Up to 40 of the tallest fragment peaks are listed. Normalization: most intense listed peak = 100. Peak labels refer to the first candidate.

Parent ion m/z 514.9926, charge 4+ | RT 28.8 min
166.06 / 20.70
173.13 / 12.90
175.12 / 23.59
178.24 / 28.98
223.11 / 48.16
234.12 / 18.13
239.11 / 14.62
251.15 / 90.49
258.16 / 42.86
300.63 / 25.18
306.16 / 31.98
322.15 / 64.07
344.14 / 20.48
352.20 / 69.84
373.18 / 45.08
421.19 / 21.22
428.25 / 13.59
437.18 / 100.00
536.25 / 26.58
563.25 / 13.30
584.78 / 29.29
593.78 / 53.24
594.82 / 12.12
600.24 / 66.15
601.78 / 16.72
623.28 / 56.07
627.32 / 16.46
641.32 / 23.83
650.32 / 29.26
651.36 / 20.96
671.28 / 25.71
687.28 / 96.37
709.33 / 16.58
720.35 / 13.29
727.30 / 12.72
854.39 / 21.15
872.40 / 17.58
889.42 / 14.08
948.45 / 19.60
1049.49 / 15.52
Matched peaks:
  175.12 y1
  322.15 y2
  437.18 y3
  600.24 y4
  300.63 y4++
  687.28 y5
  344.14 y5++
  251.15 b2
  352.20 b3
  709.33 b6
  872.40 b7
  593.78 b10++
  650.32 b11++
  258.16 y2-CH4SO
  373.18 y3-CH4SO
  536.25 y4-CH4SO
  623.28 y5-CH4SO
  854.39 b7-H2O
  584.78 b10-H2O++
  641.32 b11-H2O++
  720.35 b13-H2O++
  239.11 internal HT
  428.25 internal KGEL
Assignment: IHTPMEYKGELASYDM[Oxidation]R (0.99)
PTMs: oxidation on M16
Elemental formula: C89H137N23O29S2
Monoisotopic mass: 2055.9394 Da
Precursor mass error: +0.9 ppm
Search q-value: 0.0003
Protein match: Isocitrate dehydrogenase [NAD] subunit beta, mitochondrial (IDH3B, O43837)
Location: 115-131
Taxon: Homo sapiens
Order not fixed by the main ion series: I1-H2, P4-E6, K8-E10

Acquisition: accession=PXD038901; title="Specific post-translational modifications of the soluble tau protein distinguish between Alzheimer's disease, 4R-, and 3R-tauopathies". The sample comes from Homo sapiens. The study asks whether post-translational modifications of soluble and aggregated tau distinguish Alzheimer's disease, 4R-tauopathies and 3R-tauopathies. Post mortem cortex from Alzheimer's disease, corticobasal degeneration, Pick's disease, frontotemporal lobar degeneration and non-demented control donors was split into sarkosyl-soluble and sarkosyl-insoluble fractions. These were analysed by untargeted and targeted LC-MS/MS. Experimental condition: material: post mortem brain cortex. The peptides result from digestion with trypsin. Mass spectrometer Orbitrap Fusion Lumos, fragmentation HCD.